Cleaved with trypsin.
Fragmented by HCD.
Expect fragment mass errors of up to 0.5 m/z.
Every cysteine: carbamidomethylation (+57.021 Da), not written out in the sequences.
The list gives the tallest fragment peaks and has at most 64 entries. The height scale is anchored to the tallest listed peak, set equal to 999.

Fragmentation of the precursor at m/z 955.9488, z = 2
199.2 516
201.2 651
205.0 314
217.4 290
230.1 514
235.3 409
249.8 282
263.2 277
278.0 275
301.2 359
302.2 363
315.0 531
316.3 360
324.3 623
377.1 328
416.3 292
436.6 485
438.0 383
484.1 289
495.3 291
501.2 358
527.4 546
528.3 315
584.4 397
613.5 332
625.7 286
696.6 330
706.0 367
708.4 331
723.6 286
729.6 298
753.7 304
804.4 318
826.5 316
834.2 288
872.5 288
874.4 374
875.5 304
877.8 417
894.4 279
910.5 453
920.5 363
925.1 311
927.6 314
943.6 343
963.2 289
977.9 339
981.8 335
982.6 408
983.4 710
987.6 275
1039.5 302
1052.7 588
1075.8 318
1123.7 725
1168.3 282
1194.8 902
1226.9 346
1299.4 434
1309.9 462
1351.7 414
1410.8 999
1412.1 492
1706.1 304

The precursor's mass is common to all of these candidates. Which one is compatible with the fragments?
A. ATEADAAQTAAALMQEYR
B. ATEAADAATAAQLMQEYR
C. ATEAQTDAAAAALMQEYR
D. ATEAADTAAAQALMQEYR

Answer: C
Matches (b and y ions) = 5 for A, 2 for B, 11 for C and 3 for D.

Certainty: 99%
Annotated peaks: b3 302.2, b6-H2O 584.4, y13 2+ 706.0, y7 910.5, y17 2+ 920.5, y8 981.8, y9 1052.7, y10 1123.7, y11 1194.8, y12 1309.9, y13 1410.8